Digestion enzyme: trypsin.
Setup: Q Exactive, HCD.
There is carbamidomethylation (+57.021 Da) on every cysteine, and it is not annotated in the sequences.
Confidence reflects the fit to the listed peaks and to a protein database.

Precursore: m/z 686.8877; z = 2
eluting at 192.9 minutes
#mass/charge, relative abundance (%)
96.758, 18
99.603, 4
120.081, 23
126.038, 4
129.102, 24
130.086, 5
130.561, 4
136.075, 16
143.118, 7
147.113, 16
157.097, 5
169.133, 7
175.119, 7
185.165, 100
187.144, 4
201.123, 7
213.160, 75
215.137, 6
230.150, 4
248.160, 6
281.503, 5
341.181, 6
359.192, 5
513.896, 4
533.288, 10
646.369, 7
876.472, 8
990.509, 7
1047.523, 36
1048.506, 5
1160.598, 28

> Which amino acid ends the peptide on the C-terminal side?
Lysine, symbol K.

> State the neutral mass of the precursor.
1371.761 Da, where the mass equals 2 times (m/z − 1.00728).

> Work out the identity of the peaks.
129.102 y(1)-H2O | 130.086 y(1)-NH3 | 147.113 y(1) | 157.097 int GV | 185.165 a(2) | 213.160 b(2) | 230.150 y(2)-H2O | 248.160 y(2) | 359.192 y(3)-H2O | 533.288 y(5) | 646.369 y(6) | 876.472 y(8) | 990.509 y(9) | 1047.523 y(10) | 1160.598 y(11)

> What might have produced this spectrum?
LVIGNTEIGVETK
Posterior probability: 99%
Close rivals: none found

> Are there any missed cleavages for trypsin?
There are none.

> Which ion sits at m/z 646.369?
m/z 646.369 is assigned as y(6), that is, the last 6 residues (IGVETK), charge 1+.

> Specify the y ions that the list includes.
y1, y2, y5, y6, y8, y9, y10 and y11.